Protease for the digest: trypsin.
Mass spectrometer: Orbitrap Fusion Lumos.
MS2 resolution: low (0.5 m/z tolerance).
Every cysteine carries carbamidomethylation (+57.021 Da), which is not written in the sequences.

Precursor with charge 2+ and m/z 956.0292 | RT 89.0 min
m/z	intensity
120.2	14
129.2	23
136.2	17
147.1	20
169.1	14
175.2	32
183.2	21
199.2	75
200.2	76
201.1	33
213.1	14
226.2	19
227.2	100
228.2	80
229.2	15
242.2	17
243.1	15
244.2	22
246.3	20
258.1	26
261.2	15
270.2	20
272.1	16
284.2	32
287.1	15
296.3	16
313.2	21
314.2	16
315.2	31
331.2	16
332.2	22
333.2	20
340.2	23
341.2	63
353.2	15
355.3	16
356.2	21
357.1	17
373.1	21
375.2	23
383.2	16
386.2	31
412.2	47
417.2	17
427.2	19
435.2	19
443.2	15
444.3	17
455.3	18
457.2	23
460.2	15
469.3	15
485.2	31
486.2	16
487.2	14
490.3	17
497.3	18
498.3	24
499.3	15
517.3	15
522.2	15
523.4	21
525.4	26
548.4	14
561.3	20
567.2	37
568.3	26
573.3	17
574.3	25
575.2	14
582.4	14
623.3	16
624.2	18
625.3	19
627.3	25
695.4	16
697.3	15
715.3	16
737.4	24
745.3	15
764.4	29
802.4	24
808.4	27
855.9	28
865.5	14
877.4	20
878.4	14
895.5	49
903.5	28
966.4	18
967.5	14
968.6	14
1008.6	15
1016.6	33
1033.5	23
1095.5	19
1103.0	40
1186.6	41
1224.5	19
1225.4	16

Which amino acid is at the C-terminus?
K (lysine).

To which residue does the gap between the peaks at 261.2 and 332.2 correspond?
Peak-to-peak difference 71.0; matches alanine (A), residue mass 71.0.

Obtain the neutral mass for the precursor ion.
It comes to 1910.044 Da, via (m/z − 1.00728) × 2.

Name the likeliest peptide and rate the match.
  VTPADQIGIITGALAGTANK, high

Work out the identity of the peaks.
147.1 -> y1 | 183.2 -> b2-H2O | 261.2 -> y2 | 270.2 -> a3 | 315.2 -> y3-NH3 | 332.2 -> y3 | 341.2 -> a4 | 490.3 -> y5 | 561.3 -> y6 | 697.3 -> a7 | 745.3 -> y8 | 764.4 -> b8-H2O | 802.4 -> y9 | 877.4 -> b9-H2O | 895.5 -> b9 | 903.5 -> y10 | 1008.6 -> b10 | 1016.6 -> y11 | 1186.6 -> y13

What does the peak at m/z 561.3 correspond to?
The m/z 561.3 peak is y6, meaning the last 6 residues (AGTANK), charge 1+.

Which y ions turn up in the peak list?
y1, y2, y3, y5, y6, y8, y9, y10, y11 and y13.

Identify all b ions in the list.
b9 and b10.

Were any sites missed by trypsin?
Zero.